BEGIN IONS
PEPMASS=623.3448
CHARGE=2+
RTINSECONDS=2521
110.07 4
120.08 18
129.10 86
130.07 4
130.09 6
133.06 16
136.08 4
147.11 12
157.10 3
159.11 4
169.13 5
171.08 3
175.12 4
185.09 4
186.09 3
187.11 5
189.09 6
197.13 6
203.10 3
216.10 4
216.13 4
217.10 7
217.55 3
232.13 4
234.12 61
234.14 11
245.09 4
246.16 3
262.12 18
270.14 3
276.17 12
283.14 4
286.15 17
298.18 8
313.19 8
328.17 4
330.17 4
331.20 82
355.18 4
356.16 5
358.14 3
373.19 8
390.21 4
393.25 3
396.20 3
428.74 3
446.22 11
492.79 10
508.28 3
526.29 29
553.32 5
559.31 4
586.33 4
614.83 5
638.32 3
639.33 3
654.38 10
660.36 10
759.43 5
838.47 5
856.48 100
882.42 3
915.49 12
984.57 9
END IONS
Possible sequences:
* NFKPVTIDPSK	99%
Mods: none | Molecular formula: C57H92N14O17 | Calculated monoisotopic mass: 1244.6765 Da | Precursor error: -1.2 ppm | Bond coverage: 9 of 10 | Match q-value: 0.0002 | Organism: Phaffia rhodozyma | Neutral mass: 1244.675 Da
Annotated peaks: y1 147.11, y2 234.14, y3 331.20, y4 446.22, y5 559.31, y6 660.36, y7 759.43, y8 856.48, y8²⁺ 428.74, y9 984.57, y9²⁺ 492.79, b2 262.12, b3 390.21, b5 586.33, b8 915.49, y1-H2O 129.10, y1-NH3 130.09, y2-H2O 216.13, y3-H2O 313.19, y8-H2O 838.47, b2-NH3 245.09, b3-NH3 373.19, a2 234.12, p-NH3²⁺ 614.83, int(PS-CO) 157.10, int(PV-CO) 169.13, int(PS) 185.09, int(PV) 197.13, int(FK) 276.17, int(PVT) 298.18, int(TID) 330.17, int(PVTID) 526.29, immonium F 120.08

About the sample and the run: Species sampled: Phaffia rhodozyma. Experimental condition: strain: CBS 6938; genotype: wild type; material: cells; time: 12 h culture; extract: K-ε-GG ubiquitin remnant peptide enrichment. Proteins were proteolysed with trypsin. Spectra from Q Exactive HF-X, fragmentation method HCD.